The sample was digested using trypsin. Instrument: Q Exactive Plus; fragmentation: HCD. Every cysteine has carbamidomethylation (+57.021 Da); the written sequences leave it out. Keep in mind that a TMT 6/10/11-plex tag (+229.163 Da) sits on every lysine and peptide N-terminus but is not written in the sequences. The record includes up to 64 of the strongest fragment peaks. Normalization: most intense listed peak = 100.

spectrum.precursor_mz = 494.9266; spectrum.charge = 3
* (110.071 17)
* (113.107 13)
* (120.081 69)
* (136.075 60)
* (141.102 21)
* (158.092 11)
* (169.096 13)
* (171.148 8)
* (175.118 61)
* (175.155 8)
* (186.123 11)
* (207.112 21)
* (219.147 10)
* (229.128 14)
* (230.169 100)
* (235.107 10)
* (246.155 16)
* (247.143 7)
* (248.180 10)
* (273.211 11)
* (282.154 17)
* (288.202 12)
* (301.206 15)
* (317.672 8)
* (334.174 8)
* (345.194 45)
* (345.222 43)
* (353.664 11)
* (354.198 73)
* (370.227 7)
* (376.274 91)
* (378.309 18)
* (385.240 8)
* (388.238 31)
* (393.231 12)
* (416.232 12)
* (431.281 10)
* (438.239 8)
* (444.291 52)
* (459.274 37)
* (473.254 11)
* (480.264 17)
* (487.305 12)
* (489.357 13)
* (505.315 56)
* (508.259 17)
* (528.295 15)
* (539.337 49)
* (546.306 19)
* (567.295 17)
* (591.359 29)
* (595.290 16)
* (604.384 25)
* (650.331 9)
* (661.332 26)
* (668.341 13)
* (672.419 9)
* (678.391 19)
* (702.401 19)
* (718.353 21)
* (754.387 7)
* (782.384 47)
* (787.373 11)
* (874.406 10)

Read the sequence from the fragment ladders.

The precursor has m/z 494.9266 and charge 3+, which gives a neutral mass of 1481.758 Da.

y-ion series, C-terminus onward, starting at 19.018 (water plus a proton):
y1 175.118: +156.100 = R
y2 246.155: +71.037 = A
y3 345.222: +99.067 = V
y4 444.291: +99.069 = V
y5 591.359: +147.068 = F
y6 678.391: +87.032 = S
Interval from the last y ion to the full peptide (MH+): 804.37 = residues left unassigned

The b-ion series, read from the N-terminus, with a start of 1.007 (one proton):
b1 301.206: +300.199 = A with the terminal +229.16
b2 388.238: +87.032 = S
b3 459.274: +71.036 = A
b4 546.306: +87.032 = S
b5 661.332: +115.026 = D
b6 718.353: +57.021 = G

The complement of y 678.391 lies 87.03 from b 718.353: S

ASASDGSSFVVAR is the matched peptide, and its calculated mass is 1481.768 Da.

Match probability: 0.99
Peak identities: immonium F = 120.081 | y1-NH3 = 158.092 | y1 = 175.118 | y2-NH3 = 229.128 | intact tag = 230.169 | y2 = 246.155 | a1 = 273.211 | b1 = 301.206 | internal SFV = 334.174 | y3 = 345.222 | b2-H2O = 370.227 | b2 = 388.238 | a3 = 431.281 | y4 = 444.291 | b3 = 459.274 | b4-H2O = 528.295 | b4 = 546.306 | y5 = 591.359 | b5 = 661.332 | y6 = 678.391 | b6 = 718.353 | b7-H2O = 787.373 | b8-H2O = 874.406